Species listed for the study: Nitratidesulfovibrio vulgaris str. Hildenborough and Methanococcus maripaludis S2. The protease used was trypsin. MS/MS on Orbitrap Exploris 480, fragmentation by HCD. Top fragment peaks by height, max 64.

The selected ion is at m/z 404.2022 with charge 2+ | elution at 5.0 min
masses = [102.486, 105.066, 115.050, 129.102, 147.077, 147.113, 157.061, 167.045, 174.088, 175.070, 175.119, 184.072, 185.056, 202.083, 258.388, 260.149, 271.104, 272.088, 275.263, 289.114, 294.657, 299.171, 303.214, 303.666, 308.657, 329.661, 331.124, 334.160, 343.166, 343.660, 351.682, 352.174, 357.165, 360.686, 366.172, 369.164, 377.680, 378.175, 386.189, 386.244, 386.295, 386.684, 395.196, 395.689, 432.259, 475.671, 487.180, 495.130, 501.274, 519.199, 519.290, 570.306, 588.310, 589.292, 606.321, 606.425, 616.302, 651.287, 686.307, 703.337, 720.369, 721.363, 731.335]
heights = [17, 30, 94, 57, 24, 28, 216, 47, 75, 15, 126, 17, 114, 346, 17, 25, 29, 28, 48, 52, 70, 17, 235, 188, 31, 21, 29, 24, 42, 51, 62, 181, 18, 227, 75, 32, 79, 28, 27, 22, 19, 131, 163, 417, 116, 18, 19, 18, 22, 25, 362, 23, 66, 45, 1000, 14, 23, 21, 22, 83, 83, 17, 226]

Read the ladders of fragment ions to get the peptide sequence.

The 2+ precursor at m/z 404.2022 corresponds to a neutral mass of 806.390 Da.

The y-ion series, read from the C-terminus, with a start of 19.018 (water plus a proton):
y1 175.119: +156.101 = R
y2 303.214: +128.095 = K
y3 432.259: +129.045 = E
y4 519.290: +87.031 = S
y5 606.321: +87.031 = S
y6 720.369: +114.048 = N
Intact peptide (MH+) less the final y ion: 87.03 = S

b series, reading in from the N-terminus, initial value a proton (1.007):
b2 202.083: +201.076 = a gap, perhaps N + S
b3 289.114: +87.031 = S

Spectrum assigned to SNSSEKR (calc. 806.388 Da).

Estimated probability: 99%
Peak labels: 175.119 is y(1)+, 303.214 is y(2)+, 432.259 is y(3)+, 519.290 is y(4)+, 260.149 is y(4)++, 606.321 is y(5)+, 303.666 is y(5)++, 720.369 is y(6)+, 360.686 is y(6)++, 202.083 is b(2)+, 289.114 is b(3)+, 501.274 is y(4)-H2O+, 588.310 is y(5)-H2O+, 589.292 is y(5)-NH3+, 294.657 is y(5)-H2O++, 703.337 is y(6)-NH3+, 351.682 is y(6)-H2O++, 352.174 is y(6)-NH3++, 184.072 is b(2)-H2O+, 185.056 is b(2)-NH3+, 271.104 is b(3)-H2O+, 272.088 is b(3)-NH3+, 487.180 is b(5)-H2O+, 174.088 is a(2)+, 395.196 is parent-H2O++, 395.689 is parent-NH3++, 147.077 is int. SS-CO, 157.061 is int. SS-H2O, 175.070 is int. SS